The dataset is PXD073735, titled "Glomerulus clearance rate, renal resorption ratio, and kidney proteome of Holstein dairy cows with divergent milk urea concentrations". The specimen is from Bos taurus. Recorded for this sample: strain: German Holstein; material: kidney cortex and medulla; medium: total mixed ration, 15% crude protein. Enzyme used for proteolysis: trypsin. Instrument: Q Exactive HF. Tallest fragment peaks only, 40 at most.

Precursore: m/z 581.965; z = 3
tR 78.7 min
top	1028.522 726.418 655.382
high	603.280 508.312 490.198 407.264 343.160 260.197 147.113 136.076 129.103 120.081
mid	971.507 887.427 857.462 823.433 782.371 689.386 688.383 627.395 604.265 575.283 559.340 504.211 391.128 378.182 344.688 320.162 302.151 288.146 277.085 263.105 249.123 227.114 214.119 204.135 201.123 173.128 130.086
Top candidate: VNEM(+15.99)IIGGGMAFTFLK
P(correct): 99%
Chemical formula: C79H126N18O22S2
Theoretical neutral mass: 1742.8736 Da
Intensity explained: 79%
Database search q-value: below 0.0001
Observed mass: 1742.873 Da
Peak assignments: y6 at 726.418; y5 at 655.382; y10 at 1028.522; F immonium at 120.081; b5 at 603.280; b4 at 490.198; y4 at 508.312; y1-H2O at 129.103; y1 at 147.113; y3 at 407.264; y2 at 260.197; b3 at 343.160; int. NEM(+15.99) at 391.128; int. NEM(+15.99)I at 504.211; y3++ at 204.135; b9 at 887.427; a5 at 575.283; b2 at 214.119; int. EM(+15.99) at 277.085; y9 at 971.507; int. FT at 249.123; y1-NH3 at 130.086; int. AFT-H2O at 302.151; y7 at 857.462; int. AFT at 320.162; b9-CH4SO at 823.433